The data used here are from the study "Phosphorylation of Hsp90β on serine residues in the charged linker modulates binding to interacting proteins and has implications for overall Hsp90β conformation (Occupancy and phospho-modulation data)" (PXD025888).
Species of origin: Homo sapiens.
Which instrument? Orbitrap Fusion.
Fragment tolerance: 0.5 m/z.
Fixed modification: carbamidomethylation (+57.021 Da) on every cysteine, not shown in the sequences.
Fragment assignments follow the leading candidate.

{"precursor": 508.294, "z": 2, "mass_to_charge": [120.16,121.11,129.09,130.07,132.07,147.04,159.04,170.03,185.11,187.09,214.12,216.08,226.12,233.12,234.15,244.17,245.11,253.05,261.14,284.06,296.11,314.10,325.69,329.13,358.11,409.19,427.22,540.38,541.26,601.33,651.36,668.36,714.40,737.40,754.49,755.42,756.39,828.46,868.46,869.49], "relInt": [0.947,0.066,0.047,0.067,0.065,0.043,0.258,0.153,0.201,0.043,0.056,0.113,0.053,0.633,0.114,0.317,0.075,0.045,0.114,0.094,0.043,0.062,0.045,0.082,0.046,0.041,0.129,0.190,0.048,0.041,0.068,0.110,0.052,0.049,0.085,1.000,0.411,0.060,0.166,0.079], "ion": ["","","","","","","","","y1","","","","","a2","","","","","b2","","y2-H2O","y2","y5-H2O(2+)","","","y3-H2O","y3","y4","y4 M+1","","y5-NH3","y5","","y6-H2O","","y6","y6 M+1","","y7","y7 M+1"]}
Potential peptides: {"FLSQLLER(+10)": "confident, 99%"}
Mods: a heavy SILAC label on R8; Elemental formula: C40[13C]6H76N8[15N]4O13; Calculated mass: 1014.5737 Da; Matched intensity: 54%; Bond coverage: 7 of 7; Protein match: Rho guanine nucleotide exchange factor 2 (ARHGEF2, Q92974); Residues: 293-300; Precursor neutral mass: 1014.573 Da; Order taken from the database: none